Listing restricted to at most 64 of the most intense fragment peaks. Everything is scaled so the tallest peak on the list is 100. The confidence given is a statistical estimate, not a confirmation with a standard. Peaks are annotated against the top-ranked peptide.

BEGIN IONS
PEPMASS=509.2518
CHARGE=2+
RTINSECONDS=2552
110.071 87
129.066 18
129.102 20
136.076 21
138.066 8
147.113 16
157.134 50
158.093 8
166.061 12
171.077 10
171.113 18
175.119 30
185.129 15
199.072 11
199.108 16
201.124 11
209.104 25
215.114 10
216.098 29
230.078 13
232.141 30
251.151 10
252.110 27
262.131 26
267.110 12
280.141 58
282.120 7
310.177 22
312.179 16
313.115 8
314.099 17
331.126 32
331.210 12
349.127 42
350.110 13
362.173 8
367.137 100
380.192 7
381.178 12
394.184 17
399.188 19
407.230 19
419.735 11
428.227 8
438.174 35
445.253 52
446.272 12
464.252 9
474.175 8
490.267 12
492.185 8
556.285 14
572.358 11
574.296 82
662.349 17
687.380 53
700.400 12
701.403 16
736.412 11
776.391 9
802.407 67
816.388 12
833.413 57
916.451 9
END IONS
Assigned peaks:
| m/z | ion |
|---|---|
| 574.30 | y5 |
| 802.41 | y7 |
| 687.38 | y6 |
| 445.25 | y4 |
| 331.13 | b3 |
| 175.12 | y1 |
| 232.14 | y2 |
| 216.10 | b2 |
| 314.10 | b3-NH3 |
| 556.29 | y5-H2O |
| 331.21 | y3 |
| 199.07 | b2-NH3 |
| 215.11 | y2-NH3 |
| 916.45 | y8 |
| 158.09 | y1-NH3 |
| 428.23 | y4-NH3 |
| 313.12 | b3-H2O |
Interpretation: TNDLENVGR (confidence 99%)
Formula: C40H68N14O17; Error: +0.4 ppm; Explained intensity: 32%; Cleavages seen: 8 of 8; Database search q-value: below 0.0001; From protein: Alanine--tRNA ligase (alaS, Q8RFJ8); Position in protein: 69-77; Residues the ladder does not order: none

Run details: Sample: Fusobacterium nucleatum subsp. nucleatum ATCC 23726. Conditions of this sample: strain: ATCC 23726; material: cells; genome: NZ_CP028109.1. Cleaved with trypsin. Fragmentation: HCD; instrument: Orbitrap Fusion.